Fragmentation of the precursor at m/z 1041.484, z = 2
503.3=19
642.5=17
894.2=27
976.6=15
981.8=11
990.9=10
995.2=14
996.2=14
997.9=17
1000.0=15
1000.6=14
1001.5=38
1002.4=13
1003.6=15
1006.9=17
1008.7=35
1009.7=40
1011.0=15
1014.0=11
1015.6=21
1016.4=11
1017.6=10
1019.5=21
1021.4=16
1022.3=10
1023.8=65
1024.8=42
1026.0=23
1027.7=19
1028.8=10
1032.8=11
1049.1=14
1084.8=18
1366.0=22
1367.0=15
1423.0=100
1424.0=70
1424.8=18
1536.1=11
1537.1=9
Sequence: QDDTSIGPM[+15.9949]ISESSAATVEK (60%)
Neutral mass: 2080.953 Da
Labelled peaks: 642.5 (b6-H2O), 1008.7 (y10), 1032.8 (prec-H2O++), 1366.0 (y13), 1367.0 (y13 isotope), 1423.0 (y14), 1424.0 (y14 isotope), 1536.1 (y15), 1537.1 (y15 isotope)

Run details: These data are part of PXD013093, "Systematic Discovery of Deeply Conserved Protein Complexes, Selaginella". Organism of origin: Selaginella moellendorffii. Sample details: run type: fraction series; material: green tissue; extract: native protein extract, size exclusion chromatography; fraction: SEC fraction 20. The digestion used trypsin. The measurements were made on Orbitrap Fusion Lumos. Expect fragment mass errors of up to 0.5 m/z.